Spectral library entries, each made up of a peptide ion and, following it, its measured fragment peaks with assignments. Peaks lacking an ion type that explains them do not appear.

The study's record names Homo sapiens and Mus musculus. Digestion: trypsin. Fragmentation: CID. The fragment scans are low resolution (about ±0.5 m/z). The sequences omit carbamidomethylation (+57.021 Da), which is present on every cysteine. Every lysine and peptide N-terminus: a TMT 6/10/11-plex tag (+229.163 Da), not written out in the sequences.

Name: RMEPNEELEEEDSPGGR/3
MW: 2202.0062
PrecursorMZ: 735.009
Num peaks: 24
323.56 81 b3^2+
386.02 113 y4
429.27 128 b5^2+
455.18 50 y5-H2O
493.81 159 b6^2+
558.22 386 b7^2+
588.15 92 y6
614.83 228 b8^2+
646.35 82 b3
679.59 695 b9^2+
700.12 84 y7-NH3
717.14 394 y7
729.11 176 precursor-H2O^3+
744.25 92 b10^2+
808.28 129 b11^2+
846.16 370 y8
857.32 197 b5
865.72 999 b12^2+
909.51 178 y16^2+ or b13^2+
975.33 137 y9
976.36 57 y9 13C
1088.47 69 y10
1115.32 49 b7
1217.36 56 y11
Assignment confidence: secure

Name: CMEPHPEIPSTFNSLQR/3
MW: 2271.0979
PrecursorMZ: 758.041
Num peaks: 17
390.27 22 b1
442.79 148 b5^2+
521.32 21 b2
525.47 36 y9^2+
555.96 430 b7^2+
581.75 46 y10^2+
612.34 500 b8^2+
617.23 27 y5
650.26 999 b3
651.38 116 b3 13C
694.95 292 y12^2+
812.04 737 y14^2+
952.31 42 y8
953.37 28 y8 13C
1049.42 785 y9 or b16^2+
1162.52 140 y10
1223.65 29 b8
Assignment confidence: secure